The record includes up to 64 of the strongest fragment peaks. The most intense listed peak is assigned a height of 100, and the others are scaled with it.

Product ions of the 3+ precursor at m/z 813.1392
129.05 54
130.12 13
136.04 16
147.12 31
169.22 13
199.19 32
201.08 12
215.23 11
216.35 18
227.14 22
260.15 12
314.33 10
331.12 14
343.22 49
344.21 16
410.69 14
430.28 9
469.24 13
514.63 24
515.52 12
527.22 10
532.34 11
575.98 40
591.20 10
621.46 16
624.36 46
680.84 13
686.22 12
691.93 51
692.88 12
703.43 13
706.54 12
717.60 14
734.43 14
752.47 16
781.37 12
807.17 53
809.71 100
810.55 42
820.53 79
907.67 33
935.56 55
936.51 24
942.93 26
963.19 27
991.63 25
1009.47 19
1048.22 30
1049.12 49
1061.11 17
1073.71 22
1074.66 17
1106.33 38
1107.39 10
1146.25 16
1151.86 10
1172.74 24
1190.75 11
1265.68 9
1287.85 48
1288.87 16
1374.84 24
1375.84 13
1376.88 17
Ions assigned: 809.71 -> b14(2+); 820.53 -> y8; 935.56 -> y9; 129.05 -> y1-H2O; 807.17 -> precursor-H2O(3+); 343.22 -> y3; 1287.85 -> b11; 624.36 -> y6; 575.98 -> y11(2+); 1106.33 -> y20(2+); 907.67 -> b16(2+); 199.19 -> a2; 147.12 -> y1; 1048.22 -> b19(2+); 991.63 -> b18(2+); 936.51 -> y9 isotope; 1172.74 -> b10; 1374.84 -> b12; 1073.71 -> b9; 227.14 -> b2; 1074.66 -> b9 isotope; 1146.25 -> b21(2+); 1288.87 -> b11 isotope; 136.04 -> imm(Y); 1375.84 -> b12 isotope; 706.54 -> y7-NH3; 532.34 -> y10(2+); 527.22 -> y5; 314.33 -> b3; 1265.68 -> y12
Possible identities:
1) LLSLLRDVYVDSKDPVPALPVK [99%]
Formula: C113H189N27O32
Calculated mass: 2436.3992 Da
Cleavages seen: 13 of 21
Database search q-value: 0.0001
Measured neutral mass: 2436.396 Da

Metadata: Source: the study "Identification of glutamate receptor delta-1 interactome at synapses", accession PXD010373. Derived from Mus musculus. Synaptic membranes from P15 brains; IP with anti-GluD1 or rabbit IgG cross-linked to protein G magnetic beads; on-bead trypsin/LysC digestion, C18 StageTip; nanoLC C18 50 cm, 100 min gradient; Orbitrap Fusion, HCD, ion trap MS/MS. Sample details: strain: Swiss; material: brain synaptic membrane fraction; time: postnatal day 15; extract: immunoprecipitation, on-bead tryptic digest. The protein sample was treated with trypsin for digestion. Instrument = Orbitrap Fusion Lumos; fragmentation = HCD. Fragment m/z values are accurate only to about 0.5.